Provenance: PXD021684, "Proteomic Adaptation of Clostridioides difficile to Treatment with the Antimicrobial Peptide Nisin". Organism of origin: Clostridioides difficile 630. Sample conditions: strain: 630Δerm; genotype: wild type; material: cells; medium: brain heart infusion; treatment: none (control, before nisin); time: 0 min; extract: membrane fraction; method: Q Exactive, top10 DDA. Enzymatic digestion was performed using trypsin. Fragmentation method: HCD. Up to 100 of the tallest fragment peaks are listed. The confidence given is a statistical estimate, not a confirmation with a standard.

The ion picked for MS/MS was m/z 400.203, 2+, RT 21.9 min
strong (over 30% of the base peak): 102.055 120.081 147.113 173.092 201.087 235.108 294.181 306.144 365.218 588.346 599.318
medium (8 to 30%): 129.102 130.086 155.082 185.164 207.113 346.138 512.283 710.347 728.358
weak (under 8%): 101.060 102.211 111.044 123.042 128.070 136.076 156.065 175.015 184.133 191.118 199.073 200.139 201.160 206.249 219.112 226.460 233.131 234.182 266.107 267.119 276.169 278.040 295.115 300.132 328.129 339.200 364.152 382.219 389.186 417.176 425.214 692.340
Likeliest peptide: AESFAFK (confident, 99%)
Formula: C38H54N8O11
Intensity explained: 81%
Cleavages seen: 6 of 6
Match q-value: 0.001
Source protein: Ion-translocating oxidoreductase complex subunit E (rnfE, Q18AZ8)
Protein positions: 114-120
Taxon: Clostridioides difficile
Measured neutral mass: 798.391 Da
Stretches of unproven order: none
Peak labels: a2 (173.092) | y5 (599.318) | y2 (294.181) | imm. E (102.055) | internal SFA (306.144) | b2 (201.087) | y1 (147.113) | y3 (365.218) | imm. F (120.081) | internal SF (235.108) | y1-18 (129.102) | internal SF-28 (207.113) | y6 (728.358) | y1-17 (130.086) | y4 (512.283) | y6-18 (710.347) | internal ESF-18 (346.138) | internal FA (219.112) | y2-18 (276.169) | internal FA-28 (191.118) | b4-18 (417.176) | internal ESF (364.152)